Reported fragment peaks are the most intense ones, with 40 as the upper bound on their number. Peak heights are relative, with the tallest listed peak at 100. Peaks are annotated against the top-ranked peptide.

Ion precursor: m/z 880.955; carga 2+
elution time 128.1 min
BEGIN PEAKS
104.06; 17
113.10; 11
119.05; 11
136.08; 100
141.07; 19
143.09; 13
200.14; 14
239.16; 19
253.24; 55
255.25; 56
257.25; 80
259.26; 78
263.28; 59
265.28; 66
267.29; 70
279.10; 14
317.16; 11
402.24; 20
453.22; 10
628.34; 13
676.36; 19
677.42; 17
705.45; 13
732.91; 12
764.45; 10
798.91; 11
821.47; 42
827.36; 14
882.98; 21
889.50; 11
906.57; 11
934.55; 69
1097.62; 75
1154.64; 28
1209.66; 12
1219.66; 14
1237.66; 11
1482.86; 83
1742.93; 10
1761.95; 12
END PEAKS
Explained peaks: 104.06 (Imm-M), 136.08 (Imm-Y), 279.10 (y2), 677.42 (b4), 764.45 (b5), 821.47 (b6), 827.36 (y7), 934.55 (b7), 1097.62 (b8), 1154.64 (b9), 1237.66 (b10-H2O)
Peptide candidates:
1. [+304.2071]-VATTSGLYGTNLME	confident
Modifications: a TMTpro tag on the N-terminus
Monoisotopic mass: 1759.8987 Da
Explained intensity: 32%
Bonds covered: 7 of 13
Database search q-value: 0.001
Order not shown by the fragments: V1-T4, T10-L12, M13-E14

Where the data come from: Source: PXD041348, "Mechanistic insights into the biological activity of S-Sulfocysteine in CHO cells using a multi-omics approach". Sample species: Cricetulus griseus. Conditions of this sample: run type: fraction series; strain: CHO-K1 GS; material: cells; extract: tryptic peptides, high pH reversed-phase fraction; fraction: fraction 2. Enzymatic digestion was performed using trypsin. Instrument | timsTOF Pro.